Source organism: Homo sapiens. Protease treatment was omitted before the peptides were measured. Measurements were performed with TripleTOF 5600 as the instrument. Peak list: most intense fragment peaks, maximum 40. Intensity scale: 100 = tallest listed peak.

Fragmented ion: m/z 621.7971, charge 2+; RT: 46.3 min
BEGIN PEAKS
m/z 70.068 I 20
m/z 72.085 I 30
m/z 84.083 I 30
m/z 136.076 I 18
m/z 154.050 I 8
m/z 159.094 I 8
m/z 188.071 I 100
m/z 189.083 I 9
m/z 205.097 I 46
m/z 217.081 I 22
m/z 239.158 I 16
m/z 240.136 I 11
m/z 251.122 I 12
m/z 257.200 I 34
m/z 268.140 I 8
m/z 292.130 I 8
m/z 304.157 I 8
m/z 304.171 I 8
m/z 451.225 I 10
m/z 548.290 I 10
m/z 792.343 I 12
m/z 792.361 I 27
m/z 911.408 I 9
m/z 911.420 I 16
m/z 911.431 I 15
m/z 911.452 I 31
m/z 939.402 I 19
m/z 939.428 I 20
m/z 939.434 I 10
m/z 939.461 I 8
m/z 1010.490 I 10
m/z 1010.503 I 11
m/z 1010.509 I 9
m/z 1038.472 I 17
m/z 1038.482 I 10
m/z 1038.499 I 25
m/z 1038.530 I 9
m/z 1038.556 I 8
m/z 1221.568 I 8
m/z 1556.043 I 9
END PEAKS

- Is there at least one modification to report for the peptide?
  No.

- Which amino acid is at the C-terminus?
  Tryptophan (W)

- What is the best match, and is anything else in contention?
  {"SEYQRQFVW": "99%"}

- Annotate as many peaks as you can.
  Y immonium at 136.076, W immonium at 159.094, y1 at 205.097, b2 at 217.081, y2 at 304.171, y3 at 451.225, b6 at 792.361, a7 at 911.431, b7 at 939.434, a8 at 1010.503, b8 at 1038.499

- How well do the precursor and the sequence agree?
  theoretical_mz=621.7987; error=-2.6 ppm.

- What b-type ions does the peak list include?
  b2, b6, b7 and b8.

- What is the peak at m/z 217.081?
  The peak at m/z 217.081 is the ion b2, which here means the first 2 residues (SE), charge 1+.

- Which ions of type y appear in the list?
  y1, y2 and y3.